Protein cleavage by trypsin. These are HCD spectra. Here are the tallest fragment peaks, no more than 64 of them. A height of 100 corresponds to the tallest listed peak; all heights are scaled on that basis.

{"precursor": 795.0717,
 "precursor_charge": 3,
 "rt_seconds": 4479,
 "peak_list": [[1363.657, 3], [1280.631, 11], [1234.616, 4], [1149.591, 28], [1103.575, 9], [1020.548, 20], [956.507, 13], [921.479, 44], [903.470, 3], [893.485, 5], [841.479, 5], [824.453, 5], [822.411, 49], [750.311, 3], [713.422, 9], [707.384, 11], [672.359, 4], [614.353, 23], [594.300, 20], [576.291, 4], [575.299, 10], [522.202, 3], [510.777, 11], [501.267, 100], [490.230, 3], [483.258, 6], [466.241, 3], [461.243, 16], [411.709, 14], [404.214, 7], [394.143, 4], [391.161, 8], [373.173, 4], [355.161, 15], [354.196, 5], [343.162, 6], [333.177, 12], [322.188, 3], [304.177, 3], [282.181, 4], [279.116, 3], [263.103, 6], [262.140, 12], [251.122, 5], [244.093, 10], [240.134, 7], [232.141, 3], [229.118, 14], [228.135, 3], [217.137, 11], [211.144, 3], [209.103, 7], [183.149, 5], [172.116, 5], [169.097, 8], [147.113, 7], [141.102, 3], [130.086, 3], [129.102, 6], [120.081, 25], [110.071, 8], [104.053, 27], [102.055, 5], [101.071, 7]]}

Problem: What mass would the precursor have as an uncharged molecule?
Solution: It comes to 2382.193 Da, via (m/z − 1.00728) × 3.

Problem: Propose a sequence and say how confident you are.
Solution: HALGSQIDVVEMFDQVIPAADK
Certainty: 99%

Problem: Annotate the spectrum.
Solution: 147.113 is y(1) +K; 262.140 is y(2) +D; 333.177 is y(3) +A; 404.214 is y(4) +A; 501.267 is y(5) +P; 614.353 is y(6) +I; 713.422 is y(7) +V; 841.479 is y(8) +Q; 956.507 is y(9) +D; 1103.575 is y(10) +F; 1234.616 is y(11) +M; 1363.657 is y(12) +E; 209.103 is b(2) +HA; 322.188 is b(3) +L; 466.241 is b(5) +GS; 594.300 is b(6) +Q; 707.384 is b(7) +I; 354.196 is b(7)^2+; 822.411 is b(8) +D; 411.709 is b(8)^2+; 921.479 is b(9) +V; 461.243 is b(9)^2+; 1020.548 is b(10) +V; 510.777 is b(10)^2+; 1149.591 is b(11) +E; 575.299 is b(11)^2+; 1280.631 is b(12) +M; 129.102 is y(1)-18; 130.086 is y(1)-17; 483.258 is y(5)-18; 824.453 is y(8)-17; 304.177 is b(3)-18; 576.291 is b(6)-18; 903.470 is b(9)-18; 893.485 is a(9); 141.102 is int(PA-28); 169.097 is int(PA); 183.149 is int(IP-28); 211.144 is int(IP); 228.135 is int(QV); 229.118 is int(ID); 240.134 is int(PAA); 244.093 is int(DQ); 251.122 is int(MF-28); 263.103 is int(FD); 279.116 is int(MF); 282.181 is int(IPA); 343.162 is int(DQV); 355.161 is int(PAAD); 391.161 is int(FDQ); 394.143 is int(MFD); 490.230 is int(FDQV); 522.202 is int(MFDQ); 101.071 is Q immonium; 102.055 is E immonium; 104.053 is M immonium; 110.071 is H immonium; 120.081 is F immonium

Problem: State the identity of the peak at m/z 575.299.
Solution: The m/z 575.299 peak is b(11)^2+, meaning the first 11 residues (HALGSQIDVVE), charge 2+.

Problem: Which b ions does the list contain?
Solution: b2, b3, b5, b6, b7, b8, b9, b10, b11 and b12.

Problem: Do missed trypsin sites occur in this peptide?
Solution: Missed sites: 0.